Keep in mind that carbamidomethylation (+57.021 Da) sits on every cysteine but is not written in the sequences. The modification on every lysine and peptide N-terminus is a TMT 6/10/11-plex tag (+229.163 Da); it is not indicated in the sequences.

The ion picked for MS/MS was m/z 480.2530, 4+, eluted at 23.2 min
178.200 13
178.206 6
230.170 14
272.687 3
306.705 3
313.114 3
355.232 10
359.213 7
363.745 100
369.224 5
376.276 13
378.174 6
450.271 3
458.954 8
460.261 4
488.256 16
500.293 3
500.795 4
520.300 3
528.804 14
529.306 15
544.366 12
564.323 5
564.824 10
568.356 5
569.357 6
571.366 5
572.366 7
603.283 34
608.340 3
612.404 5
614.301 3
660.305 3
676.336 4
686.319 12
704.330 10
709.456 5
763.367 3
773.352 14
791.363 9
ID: EEDTSAGTGDPPRK [0.99]
Chemical formula: C74[13C]8H134N20[15N]2O30; Calculated monoisotopic mass: 1916.9845 Da; Cleavages seen: 9 of 13; From protein: Ubiquitin carboxyl-terminal hydrolase 5 (Usp5, P56399); Residues: 81-94; Measured neutral mass: 1916.983 Da; Residues the ladder does not order: T8-D10, P11-R13
Fragment matches:
178.200 13 ?
178.206 6 ?
230.170 14 intact tag
272.687 3 ?
306.705 3 y3-NH3 2+
313.114 3 ?
355.232 10 y4-NH3 2+
359.213 7 b1
363.745 100 y4 2+
369.224 5 ?
376.276 13 y1
378.174 6 ?
450.271 3 ?
458.954 8 ?
460.261 4 a2
488.256 16 b2
500.293 3 y7 2+
500.795 4 y7 2+ isotope
520.300 3 ?
528.804 14 y8 2+
529.306 15 y8 2+ isotope
544.366 12 ?
564.323 5 y9 2+
564.824 10 ?
568.356 5 ?
569.357 6 ?
571.366 5 ?
572.366 7 ?
603.283 34 b3
608.340 3 ?
612.404 5 y3-NH3
614.301 3 ?
660.305 3 ?
676.336 4 a4
686.319 12 b4-H2O
704.330 10 b4
709.456 5 y4-NH3
763.367 3 a5
773.352 14 b5-H2O
791.363 9 b5

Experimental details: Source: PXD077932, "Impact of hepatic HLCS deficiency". Taxonomy: Mus musculus. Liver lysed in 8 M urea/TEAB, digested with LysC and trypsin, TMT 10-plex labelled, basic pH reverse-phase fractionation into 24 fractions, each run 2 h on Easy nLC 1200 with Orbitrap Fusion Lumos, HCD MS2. Experimental condition: run type: fraction series; material: liver; genotype: Hlcs floxed; time: 24 h fasted; tmt mix: eGFP-injected control and iCre-injected Hlcs liver knockout; fraction: 4. Proteolysis: trypsin. Instrument: Orbitrap Fusion Lumos (fragmentation by HCD).